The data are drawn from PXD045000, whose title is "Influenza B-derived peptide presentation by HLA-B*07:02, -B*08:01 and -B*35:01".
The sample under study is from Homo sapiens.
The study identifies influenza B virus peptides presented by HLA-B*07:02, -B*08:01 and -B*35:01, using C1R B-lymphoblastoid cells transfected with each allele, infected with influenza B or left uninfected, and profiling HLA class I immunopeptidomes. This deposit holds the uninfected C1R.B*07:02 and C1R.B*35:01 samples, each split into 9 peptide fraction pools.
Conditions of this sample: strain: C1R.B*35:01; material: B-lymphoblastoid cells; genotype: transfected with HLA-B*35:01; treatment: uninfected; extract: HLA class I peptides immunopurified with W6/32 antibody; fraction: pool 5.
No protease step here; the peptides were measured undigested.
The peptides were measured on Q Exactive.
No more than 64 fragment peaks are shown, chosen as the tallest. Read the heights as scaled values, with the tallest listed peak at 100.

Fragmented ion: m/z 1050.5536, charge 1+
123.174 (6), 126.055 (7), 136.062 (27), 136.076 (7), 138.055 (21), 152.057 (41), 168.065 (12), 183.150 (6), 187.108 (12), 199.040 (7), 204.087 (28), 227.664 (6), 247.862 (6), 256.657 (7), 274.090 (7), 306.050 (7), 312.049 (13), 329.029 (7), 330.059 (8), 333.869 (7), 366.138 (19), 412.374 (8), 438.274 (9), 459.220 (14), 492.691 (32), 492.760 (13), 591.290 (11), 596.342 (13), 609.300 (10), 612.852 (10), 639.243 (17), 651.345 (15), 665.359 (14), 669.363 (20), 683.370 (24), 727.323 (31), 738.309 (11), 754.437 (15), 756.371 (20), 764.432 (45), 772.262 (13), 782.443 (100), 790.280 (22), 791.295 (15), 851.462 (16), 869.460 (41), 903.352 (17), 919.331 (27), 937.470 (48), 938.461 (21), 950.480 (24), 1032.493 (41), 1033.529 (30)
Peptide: IPIGGGTSVSY (0.99)
Modified residues: none; Chemical formula: C47H75N11O16; Intensity explained: 38%; Bonds covered: 7 of 10; Protein match: Alkyldihydroxyacetonephosphate synthase, peroxisomal (AGPS, O00116); Position in protein: 233-243; Precursor neutral mass: 1049.546 Da; Order not fixed by the main ion series: P2-I3, G6-T7
Interpreted peaks:
136.076 → immonium Y
183.150 → a2
438.274 → b5
596.342 → b7
665.359 → b8-H2O
683.370 → b8
727.323 → y8
764.432 → b9-H2O
782.443 → b9
851.462 → b10-H2O
869.460 → b10
937.470 → y10
1033.529 → precursor-NH3